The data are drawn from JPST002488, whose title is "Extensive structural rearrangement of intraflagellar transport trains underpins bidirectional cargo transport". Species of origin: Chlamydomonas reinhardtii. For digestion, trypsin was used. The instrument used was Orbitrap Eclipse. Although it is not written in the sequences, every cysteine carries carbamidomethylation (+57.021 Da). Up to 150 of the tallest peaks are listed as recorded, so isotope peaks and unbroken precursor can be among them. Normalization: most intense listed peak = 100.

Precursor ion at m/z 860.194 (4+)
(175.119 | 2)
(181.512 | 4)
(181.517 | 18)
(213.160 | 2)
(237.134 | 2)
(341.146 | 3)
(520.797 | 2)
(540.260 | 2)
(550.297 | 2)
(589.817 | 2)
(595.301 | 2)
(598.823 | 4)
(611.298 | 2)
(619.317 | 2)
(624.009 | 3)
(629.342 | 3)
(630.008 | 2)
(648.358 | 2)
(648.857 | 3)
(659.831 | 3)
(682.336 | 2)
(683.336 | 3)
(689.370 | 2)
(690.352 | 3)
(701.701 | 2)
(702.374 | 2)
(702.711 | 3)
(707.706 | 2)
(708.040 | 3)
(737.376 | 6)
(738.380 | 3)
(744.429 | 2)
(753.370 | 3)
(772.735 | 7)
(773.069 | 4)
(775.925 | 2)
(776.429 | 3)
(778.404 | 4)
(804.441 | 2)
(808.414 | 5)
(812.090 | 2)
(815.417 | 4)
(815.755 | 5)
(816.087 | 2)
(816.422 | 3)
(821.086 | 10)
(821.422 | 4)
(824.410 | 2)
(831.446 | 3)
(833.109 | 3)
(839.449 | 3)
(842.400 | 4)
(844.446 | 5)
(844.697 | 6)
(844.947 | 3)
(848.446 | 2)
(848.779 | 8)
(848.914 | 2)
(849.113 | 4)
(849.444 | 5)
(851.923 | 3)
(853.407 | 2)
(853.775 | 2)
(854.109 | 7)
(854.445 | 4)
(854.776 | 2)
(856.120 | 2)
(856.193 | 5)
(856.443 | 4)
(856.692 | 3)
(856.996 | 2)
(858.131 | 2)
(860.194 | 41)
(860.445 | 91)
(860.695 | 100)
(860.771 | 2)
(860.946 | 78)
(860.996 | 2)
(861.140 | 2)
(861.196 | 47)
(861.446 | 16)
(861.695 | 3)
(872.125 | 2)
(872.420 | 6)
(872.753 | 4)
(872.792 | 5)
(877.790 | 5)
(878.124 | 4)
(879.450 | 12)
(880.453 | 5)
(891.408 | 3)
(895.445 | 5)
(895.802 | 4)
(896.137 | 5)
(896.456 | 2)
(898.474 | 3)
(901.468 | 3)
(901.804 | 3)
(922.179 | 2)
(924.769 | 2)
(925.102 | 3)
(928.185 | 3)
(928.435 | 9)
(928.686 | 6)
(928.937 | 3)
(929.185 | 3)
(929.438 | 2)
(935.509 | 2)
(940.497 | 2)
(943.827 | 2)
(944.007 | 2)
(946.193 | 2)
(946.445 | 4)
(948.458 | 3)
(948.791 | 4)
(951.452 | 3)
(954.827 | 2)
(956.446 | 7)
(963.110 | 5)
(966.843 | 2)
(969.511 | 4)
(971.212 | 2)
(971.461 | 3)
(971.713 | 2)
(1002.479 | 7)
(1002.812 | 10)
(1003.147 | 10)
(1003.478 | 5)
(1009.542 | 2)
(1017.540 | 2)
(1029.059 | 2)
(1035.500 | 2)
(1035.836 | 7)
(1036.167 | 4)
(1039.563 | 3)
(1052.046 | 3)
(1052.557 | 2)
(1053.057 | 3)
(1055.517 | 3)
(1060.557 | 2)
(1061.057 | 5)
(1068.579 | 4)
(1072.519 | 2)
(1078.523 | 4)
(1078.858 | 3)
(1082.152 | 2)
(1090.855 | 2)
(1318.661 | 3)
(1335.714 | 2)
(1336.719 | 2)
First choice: GLM[+15.9949]LQLVRPRPGTDTPHFSPDQVAAAAAFMAR
Estimated confidence: probable
Modified residues: oxidation on M3 | Intensity explained: 42% | Cleavages seen: 8 of 31 | Protein: Central apparatus associated protein C1a-32 (CHLRE_09g389282v5, Q45QX5) | Residues: 100-131 | Taxon: Chlamydomonas reinhardtii | Observed mass: 3436.747 Da
Ions assigned:
175.12,y1
595.30,y5
629.34,b17+++
659.83,y13++
737.38,y7
738.38,y7 13C
775.93,b14++
776.43,b14++ 13C
808.41,y8
853.78,b23+++
860.19,p++++
860.45,p++++ 13C
860.70,p++++ 13C2
860.95,p++++ 13C3
879.45,y9
880.45,y9 13C
1052.05,b19-NH3++
1060.56,b19++
1061.06,b19++ 13C
1318.66,y13